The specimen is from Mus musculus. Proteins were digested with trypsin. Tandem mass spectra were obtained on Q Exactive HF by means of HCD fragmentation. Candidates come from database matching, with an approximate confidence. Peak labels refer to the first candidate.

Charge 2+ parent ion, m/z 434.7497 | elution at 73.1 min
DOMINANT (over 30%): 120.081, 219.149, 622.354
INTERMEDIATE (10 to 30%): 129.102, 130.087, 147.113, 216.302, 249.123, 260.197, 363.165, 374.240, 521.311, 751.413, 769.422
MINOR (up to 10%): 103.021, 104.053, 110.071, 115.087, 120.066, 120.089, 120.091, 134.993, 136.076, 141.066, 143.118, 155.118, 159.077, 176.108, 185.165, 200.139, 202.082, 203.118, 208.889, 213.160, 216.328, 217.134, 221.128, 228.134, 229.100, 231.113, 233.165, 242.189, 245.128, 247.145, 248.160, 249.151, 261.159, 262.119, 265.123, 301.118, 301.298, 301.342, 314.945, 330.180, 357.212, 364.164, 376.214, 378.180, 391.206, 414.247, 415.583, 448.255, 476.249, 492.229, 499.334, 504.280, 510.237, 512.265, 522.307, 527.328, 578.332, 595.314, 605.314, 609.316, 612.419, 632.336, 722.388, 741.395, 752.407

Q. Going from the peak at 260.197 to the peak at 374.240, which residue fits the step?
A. The match is asparagine (N): gap 114.043, residue mass 114.043.

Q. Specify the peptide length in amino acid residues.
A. 7 residues in total.

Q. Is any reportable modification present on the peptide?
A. No.

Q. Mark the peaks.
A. {"immonium F": 120.081, "y1-H2O": 129.102, "y1-NH3": 130.087, "y1": 147.113, "NI-CO internal": 200.139, "a2": 219.149, "FT-CO internal": 221.128, "NI internal": 228.134, "FT-H2O internal": 231.113, "y2-H2O": 242.189, "b2": 247.145, "FT internal": 249.123, "y2": 260.197, "y4(2+)": 261.159, "FN internal": 262.119, "b3-H2O": 330.180, "y3-NH3": 357.212, "TFN internal": 363.165, "y3": 374.240, "y6-H2O(2+)": 376.214, "TFNI internal": 476.249, "y4-NH3": 504.280, "FTFN internal": 510.237, "y4": 521.311, "y5": 622.354, "b6": 722.388, "y6-H2O": 751.413, "y6-NH3": 752.407, "y6": 769.422}

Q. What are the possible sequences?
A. VFTFNIK - firm, 99%

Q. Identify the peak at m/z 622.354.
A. The annotation at m/z 622.354 is y5, which stands for the last 5 residues (TFNIK), charge 1+.

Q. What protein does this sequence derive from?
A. Multiple C2 and transmembrane domain-containing protein 1 (Mctp1, E9PV86), residues 628 to 634.

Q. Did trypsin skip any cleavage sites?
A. No, none.

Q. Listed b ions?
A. b2 and b6.